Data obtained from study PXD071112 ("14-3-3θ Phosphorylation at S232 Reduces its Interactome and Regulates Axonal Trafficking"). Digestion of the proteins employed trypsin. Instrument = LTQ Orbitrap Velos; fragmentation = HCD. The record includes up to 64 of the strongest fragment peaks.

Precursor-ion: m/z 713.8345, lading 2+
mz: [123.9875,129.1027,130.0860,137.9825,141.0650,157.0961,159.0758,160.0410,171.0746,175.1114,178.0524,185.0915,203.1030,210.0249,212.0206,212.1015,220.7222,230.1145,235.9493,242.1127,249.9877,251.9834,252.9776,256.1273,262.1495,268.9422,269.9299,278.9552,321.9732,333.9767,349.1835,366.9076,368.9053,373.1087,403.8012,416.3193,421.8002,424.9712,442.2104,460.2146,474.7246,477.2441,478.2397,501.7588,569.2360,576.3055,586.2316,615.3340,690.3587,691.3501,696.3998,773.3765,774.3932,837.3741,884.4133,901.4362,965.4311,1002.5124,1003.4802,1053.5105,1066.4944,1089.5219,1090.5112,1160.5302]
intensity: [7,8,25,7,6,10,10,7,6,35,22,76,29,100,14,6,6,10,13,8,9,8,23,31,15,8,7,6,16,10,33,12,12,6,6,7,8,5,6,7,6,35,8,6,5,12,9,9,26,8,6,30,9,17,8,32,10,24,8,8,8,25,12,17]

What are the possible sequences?
TTASTQM[+15.9949]NVQSSR (0.99)

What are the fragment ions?
175.11: a2+, 185.09: b2-H2O+, 203.10: b2+, 256.13: b3-H2O+, 262.15: y2+, 349.18: y3+, 460.21: y4-NH3+, 474.72: y8-NH3++, 477.24: y4+, 478.24: y4+ isotope, 576.31: y5+, 690.36: y6+, 691.35: y6+ isotope, 837.37: y7+, 901.44: y8-CH4SO+, 965.43: y8+, 1066.49: y9+, 1089.52: y10-CH4SO+, 1090.51: y10-CH4SO+ isotope

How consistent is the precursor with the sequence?
The calculated m/z comes out at 713.8332, for an error of +1.8 ppm.

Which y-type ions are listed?
y2, y3, y4, y5, y6, y7, y8 and y9.

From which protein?
Kinesin-like protein KIF21A (Kif21a, Q9QXL2), residues 213 to 225 (not unique: other genes encoding it, 1).